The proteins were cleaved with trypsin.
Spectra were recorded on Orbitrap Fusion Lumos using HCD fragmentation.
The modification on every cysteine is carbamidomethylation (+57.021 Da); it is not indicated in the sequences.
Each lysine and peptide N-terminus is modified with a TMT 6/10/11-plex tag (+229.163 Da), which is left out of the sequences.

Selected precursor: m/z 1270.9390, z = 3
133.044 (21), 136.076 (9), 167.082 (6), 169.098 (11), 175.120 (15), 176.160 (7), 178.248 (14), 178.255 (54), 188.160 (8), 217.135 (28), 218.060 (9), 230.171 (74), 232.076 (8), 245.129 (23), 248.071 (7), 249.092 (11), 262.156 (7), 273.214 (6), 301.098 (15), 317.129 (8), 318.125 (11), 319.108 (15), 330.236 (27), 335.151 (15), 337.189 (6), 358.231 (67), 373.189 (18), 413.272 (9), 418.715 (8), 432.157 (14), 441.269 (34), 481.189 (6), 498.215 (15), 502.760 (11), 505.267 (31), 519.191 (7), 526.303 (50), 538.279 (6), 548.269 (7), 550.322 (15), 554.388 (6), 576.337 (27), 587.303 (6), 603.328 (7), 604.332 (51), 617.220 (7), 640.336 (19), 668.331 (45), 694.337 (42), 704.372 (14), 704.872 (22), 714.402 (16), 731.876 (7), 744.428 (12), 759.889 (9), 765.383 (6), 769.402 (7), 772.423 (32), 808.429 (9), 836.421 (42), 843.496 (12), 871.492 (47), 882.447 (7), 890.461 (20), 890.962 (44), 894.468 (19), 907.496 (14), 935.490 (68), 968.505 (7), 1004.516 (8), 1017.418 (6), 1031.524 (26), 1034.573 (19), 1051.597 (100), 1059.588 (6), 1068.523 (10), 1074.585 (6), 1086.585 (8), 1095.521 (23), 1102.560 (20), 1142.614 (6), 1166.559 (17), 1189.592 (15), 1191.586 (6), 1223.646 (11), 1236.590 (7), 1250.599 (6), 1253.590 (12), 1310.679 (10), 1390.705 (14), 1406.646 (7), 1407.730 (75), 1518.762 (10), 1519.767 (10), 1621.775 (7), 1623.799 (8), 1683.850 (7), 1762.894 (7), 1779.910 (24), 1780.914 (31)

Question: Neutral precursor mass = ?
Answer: That works out to 3809.795 Da: (m/z − 1.00728) × 3.

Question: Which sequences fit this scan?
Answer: QM(ox)YPAVCASCGVDTM(ox)VPFQPSGDKPVYCR, almost certain

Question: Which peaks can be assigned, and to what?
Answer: 175.120 [y1] | 335.151 [y2] | 498.215 [y3] | 694.337 [y5] | 1051.597 [y6] | 526.303 [y6^2+] | 1223.646 [y8] | 1310.679 [y9] | 1407.730 [y10] | 704.372 [y10^2+] | 1779.910 [y13] | 890.461 [y13^2+] | 358.231 [b1] | 505.267 [b2] | 668.331 [b3] | 765.383 [b4] | 836.421 [b5] | 935.490 [b6] | 1095.521 [b7] | 1166.559 [b8] | 1253.590 [b9] | 318.125 [y2-NH3] | 481.189 [y3-NH3] | 1034.573 [y6-NH3] | 1390.705 [y10-NH3] | 1518.762 [y11-NH3] | 759.889 [y11-NH3^2+] | 1762.894 [y13-NH3] | 1004.516 [y15-H2O^2+] | 441.269 [b2-CH4SO] | 604.332 [b3-CH4SO] | 772.423 [b5-CH4SO] | 871.492 [b6-CH4SO] | 1031.524 [b7-CH4SO] | 1102.560 [b8-CH4SO] | 1189.592 [b9-CH4SO] | 1406.646 [b11-CH4SO] | 330.236 [a1] | 640.336 [a3] | 808.429 [a5] | 907.496 [a6] | 169.098 [internal PA] | 217.135 [internal PF-CO] | 218.060 [internal CG] | 232.076 [internal CA] | 245.129 [internal PF] | 248.071 [internal SC] | 249.092 [internal TM(ox)] | 301.098 [internal CAS-H2O] | 317.129 [internal CGV] | 319.108 [internal CAS] | 373.189 [internal PFQ] | 432.157 [internal CGVD] | 554.388 [internal KPV] | 714.402 [internal PSGDK] | 133.044 [immonium C(cam)] | 136.076 [immonium Y] | 230.171 [whole tag] | 704.872 [y10^2+ 13C] | 1519.767 [y11-NH3 13C] | 1780.914 [y13 13C]